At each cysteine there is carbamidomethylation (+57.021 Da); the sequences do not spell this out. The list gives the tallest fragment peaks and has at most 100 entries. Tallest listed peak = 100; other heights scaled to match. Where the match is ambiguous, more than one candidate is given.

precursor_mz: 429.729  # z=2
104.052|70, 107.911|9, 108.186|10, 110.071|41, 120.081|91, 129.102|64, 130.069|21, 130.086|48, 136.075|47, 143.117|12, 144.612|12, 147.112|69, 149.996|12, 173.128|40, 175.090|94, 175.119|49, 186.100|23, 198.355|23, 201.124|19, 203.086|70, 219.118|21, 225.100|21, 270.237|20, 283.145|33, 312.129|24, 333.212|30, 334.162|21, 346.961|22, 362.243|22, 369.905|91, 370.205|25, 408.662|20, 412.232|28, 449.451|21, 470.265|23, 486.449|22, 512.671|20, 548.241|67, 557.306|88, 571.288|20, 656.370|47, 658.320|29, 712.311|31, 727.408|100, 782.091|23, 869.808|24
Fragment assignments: 104.052 immonium M, 110.071 immonium H, 129.102 y1-H2O, 130.086 y1-NH3, 147.112 y1, 175.090 a2, 203.086 b2, 312.129 internal SHS, 333.212 y3, 470.265 y4, 557.306 y5, 656.370 y6, 727.408 y7
Call: MAVSHSVK
Posterior probability: 0.99
Modifications: none; Elemental formula: C36H63N11O11S; Calculated monoisotopic mass: 857.4429 Da; Intensity explained: 45%; Backbone bonds with an ion: 6 of 7; Measured neutral mass: 857.443 Da

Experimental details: Sample conditions: run type: standard. Fragment ions were generated by HCD. Source: synthetic peptides.